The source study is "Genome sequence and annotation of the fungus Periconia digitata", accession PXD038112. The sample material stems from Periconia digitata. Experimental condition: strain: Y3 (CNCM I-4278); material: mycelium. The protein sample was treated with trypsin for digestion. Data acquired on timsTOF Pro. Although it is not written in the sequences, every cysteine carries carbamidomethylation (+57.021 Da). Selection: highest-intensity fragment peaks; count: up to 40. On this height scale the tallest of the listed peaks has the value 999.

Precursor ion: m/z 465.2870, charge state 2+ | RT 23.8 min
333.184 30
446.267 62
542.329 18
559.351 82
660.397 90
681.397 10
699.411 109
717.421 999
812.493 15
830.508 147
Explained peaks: 333.18 (y3 +GTR) | 446.27 (y4 +L) | 559.35 (y5 +L) | 660.40 (y6 +T) | 717.42 (y7 +G) | 830.51 (y8 +I) | 542.33 (y5-NH3) | 699.41 (y7-H2O) | 812.49 (y8-H2O)
Candidate peptides: {"VIGTLLGTR": "almost certain"}
PTMs: none
Elemental formula: C41H76N12O12
Calculated monoisotopic mass: 928.5706 Da
Backbone bonds with an ion: 6 of 8
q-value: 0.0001
Protein: Eukaryotic translation initiation factor 3 subunit F (PDIGIT_LOCUS11148, A0A9W4UKT9)
Location: 101-109
Precursor neutral mass: 928.559 Da
Residues whose order the peaks leave open: G7-R9